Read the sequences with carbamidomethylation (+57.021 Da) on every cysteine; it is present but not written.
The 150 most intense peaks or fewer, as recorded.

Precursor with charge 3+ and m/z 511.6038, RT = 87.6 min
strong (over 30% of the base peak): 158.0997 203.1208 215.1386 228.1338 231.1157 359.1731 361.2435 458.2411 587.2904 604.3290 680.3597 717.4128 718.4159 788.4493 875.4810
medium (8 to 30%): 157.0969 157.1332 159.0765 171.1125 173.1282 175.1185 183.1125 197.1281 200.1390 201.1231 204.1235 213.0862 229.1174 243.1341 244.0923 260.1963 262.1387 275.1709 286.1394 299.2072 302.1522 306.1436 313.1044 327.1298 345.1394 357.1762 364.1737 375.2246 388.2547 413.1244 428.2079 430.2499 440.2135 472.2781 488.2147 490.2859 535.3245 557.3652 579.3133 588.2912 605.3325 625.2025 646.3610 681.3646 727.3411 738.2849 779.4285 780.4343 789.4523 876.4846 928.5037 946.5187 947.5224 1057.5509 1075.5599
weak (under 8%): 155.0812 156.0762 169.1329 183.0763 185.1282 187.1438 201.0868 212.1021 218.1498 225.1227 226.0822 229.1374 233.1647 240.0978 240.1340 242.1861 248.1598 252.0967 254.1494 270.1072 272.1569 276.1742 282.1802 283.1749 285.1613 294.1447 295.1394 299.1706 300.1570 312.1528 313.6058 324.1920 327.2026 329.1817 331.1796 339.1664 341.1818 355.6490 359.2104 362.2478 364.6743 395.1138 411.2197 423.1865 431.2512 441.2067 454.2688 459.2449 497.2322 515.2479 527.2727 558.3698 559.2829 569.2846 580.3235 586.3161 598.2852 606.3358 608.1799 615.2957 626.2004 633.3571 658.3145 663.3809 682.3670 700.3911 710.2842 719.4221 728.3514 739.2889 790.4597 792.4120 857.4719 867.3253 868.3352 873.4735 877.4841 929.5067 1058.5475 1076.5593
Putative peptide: MVAGVEASALNETLK 99%
Mods: none
Precursor error: -1.3 ppm
Bonds covered: 12 of 14
Ions assigned:
  260.20 y(2)
  361.24 y(3)
  490.29 y(4)
  604.33 y(5)
  717.41 y(6)
  359.21 y(6)^2
  788.45 y(7)
  875.48 y(8)
  946.52 y(9)
  1075.56 y(10)
  411.22 y(12)^3
  231.12 b(2)
  302.15 b(3)
  359.17 b(4)
  458.24 b(5)
  587.29 b(6)
  658.31 b(7)
  242.19 y(2)-H2O
  472.28 y(4)-H2O
  586.32 y(5)-H2O
  700.39 y(6)-NH3
  857.47 y(8)-H2O
  928.50 y(9)-H2O
  1057.55 y(10)-H2O
  727.34 b(8)-H2O
  203.12 a(2)
  331.18 a(4)
  430.25 a(5)
  157.10 int GV
  157.13 int AL-CO
  159.08 int AS
  171.11 int VA
  183.08 int EA-H2O
  185.13 int AL
  187.14 int TL-CO
  197.13 int TL-H2O
  200.14 int LN-CO
  201.09 int EA
  201.12 int VE-CO
  215.14 int TL
  226.08 int NE-H2O
  228.13 int LN
  229.12 int VE
  244.09 int NE
  286.14 int GVE
  299.17 int ALN
  300.16 int VEA
  327.13 int NET-H2O
  327.20 int VAGV
  339.17 int LNE-H2O
  345.14 int NET
  357.18 int LNE
  204.12 a(2) iso1
  229.14 int LN iso1
  362.25 y(3) iso1
  431.25 a(5) iso1
  459.24 b(5) iso1
  588.29 b(6) iso1
  605.33 y(5) iso1
  606.34 y(5) iso2
  718.42 y(6) iso1
  719.42 y(6) iso2
  789.45 y(7) iso1
  790.46 y(7) iso2
  876.48 y(8) iso1
  877.48 y(8) iso2
  929.51 y(9)-H2O iso1
  947.52 y(9) iso1
  1058.55 y(10)-H2O iso1
  1076.56 y(10) iso1

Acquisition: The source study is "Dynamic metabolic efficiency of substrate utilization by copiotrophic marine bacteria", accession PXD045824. Organisms in this study: Alteromonas macleodii and Ruegeria pomeroyi DSS-3. Sample conditions: strain: DSS-3; material: cells; medium: acetate. Digestion: trypsin. Tandem mass spectra were obtained on Orbitrap Fusion.